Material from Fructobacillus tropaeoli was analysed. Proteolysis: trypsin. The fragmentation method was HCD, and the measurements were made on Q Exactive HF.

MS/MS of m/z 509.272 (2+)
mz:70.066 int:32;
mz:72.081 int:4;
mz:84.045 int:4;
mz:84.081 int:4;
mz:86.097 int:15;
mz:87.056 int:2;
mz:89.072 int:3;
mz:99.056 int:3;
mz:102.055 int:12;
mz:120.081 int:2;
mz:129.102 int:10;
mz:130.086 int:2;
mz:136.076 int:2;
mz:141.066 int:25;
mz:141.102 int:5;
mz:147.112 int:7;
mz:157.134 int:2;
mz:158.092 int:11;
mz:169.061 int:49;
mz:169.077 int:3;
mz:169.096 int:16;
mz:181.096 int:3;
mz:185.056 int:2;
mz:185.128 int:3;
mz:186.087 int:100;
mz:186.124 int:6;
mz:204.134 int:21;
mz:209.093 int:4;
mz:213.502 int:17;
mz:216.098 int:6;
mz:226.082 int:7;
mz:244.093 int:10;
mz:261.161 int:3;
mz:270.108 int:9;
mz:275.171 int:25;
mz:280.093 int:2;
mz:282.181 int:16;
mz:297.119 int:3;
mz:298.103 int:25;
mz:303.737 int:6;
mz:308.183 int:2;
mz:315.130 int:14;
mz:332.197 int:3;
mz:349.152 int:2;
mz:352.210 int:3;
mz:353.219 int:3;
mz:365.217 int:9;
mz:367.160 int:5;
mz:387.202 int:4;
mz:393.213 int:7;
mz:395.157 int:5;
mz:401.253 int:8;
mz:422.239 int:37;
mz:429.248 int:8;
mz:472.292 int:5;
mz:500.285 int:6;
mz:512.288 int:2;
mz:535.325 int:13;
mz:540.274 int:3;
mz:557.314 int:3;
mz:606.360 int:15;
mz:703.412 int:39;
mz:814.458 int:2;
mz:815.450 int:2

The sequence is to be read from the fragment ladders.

At charge 2+, a precursor m/z of 509.272 gives a neutral mass of 1016.529 Da.

With water plus a proton (19.018) as the starting point, the y ladder from the C-terminus reads:
y1 147.112: +128.094 = K
y2 204.134: +57.022 = G
y3 275.171: +71.037 = A
y4 422.239: +147.068 = F
y5 535.325: +113.086 = L/I
y6 606.360: +71.035 = A
y7 703.412: +97.052 = P
Difference between MH+ and the last y ion: 314.12 = a gap (could be Q + W, in either order)

b series, read from the N-terminus, beginning at a proton (1.007):
b2 186.087: +185.080 = a gap (could be A + N, or G + Q, in either order)
b3 315.130: +129.043 = E

From these steps alone: (185.080 Da)EPALFAGK. Each L may be isoleucine.

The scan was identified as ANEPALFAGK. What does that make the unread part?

Gap 185.080 -> AN (185.080)
Total: 1016.529 Da calculated, 1016.529 Da from the precursor.

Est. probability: 0.99
What each peak is: 147.112 = y1 | 204.134 = y2 | 275.171 = y3 | 422.239 = y4 | 535.325 = y5 | 606.360 = y6 | 703.412 = y7 | 352.210 = y7(2+) | 186.087 = b2 | 315.130 = b3 | 129.102 = y1-H2O | 130.086 = y1-NH3 | 186.124 = y2-H2O | 169.061 = b2-NH3 | 297.119 = b3-H2O | 298.103 = b3-NH3 | 395.157 = b4-NH3 | 158.092 = a2 | 141.102 = PA-CO internal | 157.134 = AL-CO internal | 169.096 = PA internal | 185.128 = AL internal | 216.098 = NE-CO internal | 226.082 = NE-H2O internal | 244.093 = NE internal | 261.161 = LF internal | 282.181 = PAL internal | 332.197 = ALF internal | 429.248 = PALF internal | 500.285 = PALFA internal | 70.066 = imm(P) | 84.045 = imm(E-H2O) | 84.081 = imm(K-NH3) | 86.097 = imm(L/I) | 87.056 = imm(N) | 102.055 = imm(E) | 120.081 = imm(F)